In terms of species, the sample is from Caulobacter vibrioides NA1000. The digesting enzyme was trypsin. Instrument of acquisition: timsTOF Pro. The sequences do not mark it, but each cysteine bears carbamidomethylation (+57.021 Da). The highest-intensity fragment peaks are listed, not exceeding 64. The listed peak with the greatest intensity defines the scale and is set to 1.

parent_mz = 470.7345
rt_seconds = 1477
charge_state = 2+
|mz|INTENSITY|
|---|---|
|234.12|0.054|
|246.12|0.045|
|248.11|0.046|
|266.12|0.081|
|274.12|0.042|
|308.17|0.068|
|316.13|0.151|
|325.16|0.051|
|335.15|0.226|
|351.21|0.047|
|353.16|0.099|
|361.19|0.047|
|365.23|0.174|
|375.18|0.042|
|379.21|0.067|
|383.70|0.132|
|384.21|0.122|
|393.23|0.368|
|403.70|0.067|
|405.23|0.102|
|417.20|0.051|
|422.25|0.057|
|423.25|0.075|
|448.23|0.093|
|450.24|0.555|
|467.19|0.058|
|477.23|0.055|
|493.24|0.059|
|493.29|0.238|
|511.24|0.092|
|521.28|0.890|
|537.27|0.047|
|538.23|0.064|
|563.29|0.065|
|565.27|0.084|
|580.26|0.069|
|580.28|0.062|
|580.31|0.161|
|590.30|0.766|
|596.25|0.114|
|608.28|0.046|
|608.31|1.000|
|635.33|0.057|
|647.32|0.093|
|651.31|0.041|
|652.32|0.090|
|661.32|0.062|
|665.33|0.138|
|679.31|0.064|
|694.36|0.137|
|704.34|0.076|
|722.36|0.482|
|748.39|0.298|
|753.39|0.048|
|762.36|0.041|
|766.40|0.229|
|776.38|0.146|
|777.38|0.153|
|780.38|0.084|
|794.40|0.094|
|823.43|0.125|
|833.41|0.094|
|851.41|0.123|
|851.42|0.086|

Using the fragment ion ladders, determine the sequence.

Charge 2+ and m/z 470.7345 put the neutral mass of the precursor at 939.454 Da.

Series: b; read from: N-terminus; start: a proton (1.007):
b? 393.23: +392.22 = an unread stretch
b? 450.24: +57.01 = G
b? 521.28: +71.04 = A
b? 608.31: +87.03 = S
b? 794.40: +186.09 = W
b? 851.41: +57.01 = G
Going from the last b ion to the whole peptide (MH+ minus water): 71.04 = A

These singly charged ions give only part of the sequence: (392.22 Da)GASWGA.

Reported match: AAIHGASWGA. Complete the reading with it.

392.22: AAIH, 392.217 by calculation
Whole peptide: calculated 939.456 Da, measured 939.454.

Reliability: secure, 98%
Ions assigned:
266.12: int(HGA)
308.17: int(IHG)
353.16: int(HGAS)
365.23: a4
379.21: int(AIHG)
393.23: b4
417.20: b9-H2O^2
422.25: a5
450.24: b5
493.29: a6
521.28: b6
590.30: b7-H2O
608.31: b7
766.40: a8
776.38: b8-H2O
780.38: y8-H2O
794.40: b8
833.41: b9-H2O
851.41: b9